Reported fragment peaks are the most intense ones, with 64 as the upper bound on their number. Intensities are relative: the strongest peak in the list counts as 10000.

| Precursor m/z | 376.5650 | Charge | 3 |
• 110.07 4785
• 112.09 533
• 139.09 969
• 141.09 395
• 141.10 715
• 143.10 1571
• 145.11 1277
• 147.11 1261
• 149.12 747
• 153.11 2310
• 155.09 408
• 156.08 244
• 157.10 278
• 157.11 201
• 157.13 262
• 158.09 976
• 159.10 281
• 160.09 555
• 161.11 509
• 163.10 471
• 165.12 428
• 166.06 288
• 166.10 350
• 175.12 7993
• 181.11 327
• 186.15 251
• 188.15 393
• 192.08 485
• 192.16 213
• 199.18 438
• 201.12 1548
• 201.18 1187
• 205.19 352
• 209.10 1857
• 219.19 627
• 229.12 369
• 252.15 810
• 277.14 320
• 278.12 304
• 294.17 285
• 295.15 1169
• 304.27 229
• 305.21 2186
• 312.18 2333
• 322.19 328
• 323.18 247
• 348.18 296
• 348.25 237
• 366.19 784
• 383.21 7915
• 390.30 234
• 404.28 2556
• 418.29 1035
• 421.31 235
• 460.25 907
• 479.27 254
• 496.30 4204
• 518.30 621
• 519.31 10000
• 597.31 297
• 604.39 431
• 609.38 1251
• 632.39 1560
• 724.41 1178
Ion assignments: 110.07: Imm-H | 112.09: Imm-R-NH3 | 157.11: y1-H2O | 158.09: y1-NH3 | 175.12: y1 | 181.11: internal AH-CO | 201.12: internal DL-CO | 209.10: internal AH | 229.12: internal DL | 294.17: y2-H2O | 295.15: y2-NH3 | 305.21: whole tag | 312.18: y2 | 322.19: internal LAH | 366.19: y3-NH3 | 383.21: y3 | 404.28: b1 | 479.27: y4-NH3 | 496.30: y4 | 519.31: b2 | 604.39: a3 | 609.38: y5 | 632.39: b3 | 724.41: y6
Call: (+304.21)-VDLLAHR
P(correct): 99%
Modified residues: an iTRAQ 8-plex tag on the N-terminus
Monoisotopic mass: 1126.6765 Da
Precursor error: -3.0 ppm
Share of listed intensity explained: 70%
Backbone bonds with an ion: 6 of 6
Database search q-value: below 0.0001
Protein match: Carnosine dipeptidase 1 (A0A3Q1G7V7)
Residues: 318-324
Organism: Acanthochromis polyacanthus
Order taken from the database: none

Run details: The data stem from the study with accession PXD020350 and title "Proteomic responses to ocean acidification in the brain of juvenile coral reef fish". The sample under study is from Acanthochromis polyacanthus. Recorded for this sample: material: whole brain; time: juvenile, 5 weeks old; extract: protein, tryptic peptides, SCX fractionated; mixed channels: control and elevated CO2 (short-term, long-term, inter-generational) for sensitive and tolerant parental phenotypes. The proteins were cleaved with trypsin. MS/MS acquired on Q Exactive HF.